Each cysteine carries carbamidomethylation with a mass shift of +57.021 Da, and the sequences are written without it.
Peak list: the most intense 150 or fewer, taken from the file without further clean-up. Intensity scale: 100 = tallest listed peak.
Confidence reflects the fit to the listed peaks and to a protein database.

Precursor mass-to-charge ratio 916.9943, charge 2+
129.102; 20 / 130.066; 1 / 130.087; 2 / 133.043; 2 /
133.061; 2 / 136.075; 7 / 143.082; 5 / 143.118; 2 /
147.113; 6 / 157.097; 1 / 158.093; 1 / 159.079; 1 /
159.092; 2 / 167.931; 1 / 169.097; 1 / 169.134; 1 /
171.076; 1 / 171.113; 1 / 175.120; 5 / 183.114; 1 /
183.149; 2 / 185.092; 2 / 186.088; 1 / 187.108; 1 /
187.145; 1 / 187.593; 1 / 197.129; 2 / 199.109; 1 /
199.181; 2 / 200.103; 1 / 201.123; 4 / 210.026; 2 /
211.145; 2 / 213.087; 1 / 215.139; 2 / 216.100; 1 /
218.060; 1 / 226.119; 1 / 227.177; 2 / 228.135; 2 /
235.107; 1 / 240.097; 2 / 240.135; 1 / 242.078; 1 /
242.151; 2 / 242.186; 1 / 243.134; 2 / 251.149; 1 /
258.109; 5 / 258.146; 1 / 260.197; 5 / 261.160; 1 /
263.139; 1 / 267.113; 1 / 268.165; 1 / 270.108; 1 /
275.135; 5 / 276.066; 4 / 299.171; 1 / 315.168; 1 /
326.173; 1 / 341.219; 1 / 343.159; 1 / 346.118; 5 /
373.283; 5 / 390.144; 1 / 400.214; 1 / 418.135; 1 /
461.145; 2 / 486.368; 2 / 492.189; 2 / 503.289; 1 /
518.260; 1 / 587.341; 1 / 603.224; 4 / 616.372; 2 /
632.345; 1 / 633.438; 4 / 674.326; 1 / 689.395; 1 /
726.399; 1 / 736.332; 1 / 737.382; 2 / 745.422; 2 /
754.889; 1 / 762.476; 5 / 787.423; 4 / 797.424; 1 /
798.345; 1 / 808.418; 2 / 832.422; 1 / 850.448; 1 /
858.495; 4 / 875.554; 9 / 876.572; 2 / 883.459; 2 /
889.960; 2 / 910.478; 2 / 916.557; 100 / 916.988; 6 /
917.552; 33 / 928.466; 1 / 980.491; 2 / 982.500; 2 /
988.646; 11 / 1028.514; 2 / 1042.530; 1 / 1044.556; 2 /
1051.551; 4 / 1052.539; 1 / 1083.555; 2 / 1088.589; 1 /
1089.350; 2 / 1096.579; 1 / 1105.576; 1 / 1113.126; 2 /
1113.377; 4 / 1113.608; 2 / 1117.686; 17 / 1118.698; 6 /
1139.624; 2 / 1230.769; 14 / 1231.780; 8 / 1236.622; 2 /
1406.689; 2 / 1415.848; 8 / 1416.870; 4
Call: AADCGQLEILEFLLLK - 99%
Modified residues: only the fixed ones; Error: -0.7 ppm; Explained intensity: 34%; Source protein: Myotrophin (MTPN, P58546); Measured neutral mass: 1831.974 Da; Residues whose order the peaks leave open: G5-Q6
Annotated peaks:
mz,ion
129.102,y(1)-H2O
1117.686,y(9)
1230.769,y(10)
988.646,y(8)
875.554,y(7)
1231.780,y(10) isotope
1415.848,y(12)
1118.698,y(9) isotope
147.113,y(1)
258.109,b(3)
143.082,b(2)
346.118,int. CGQ
373.283,y(3)
260.197,y(2)
762.476,y(6)
633.438,y(5)
603.224,b(6)
486.368,y(4)
461.145,int. DCGQ
130.087,y(1)-NH3
133.043,Imm-C(cam)
240.097,b(3)-H2O
503.289,int. ILEF
299.171,int. GQL
242.186,y(2)-H2O
418.135,b(4)
390.144,a(4)

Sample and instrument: Source organism: Homo sapiens. The peptide ions were fragmented by HCD.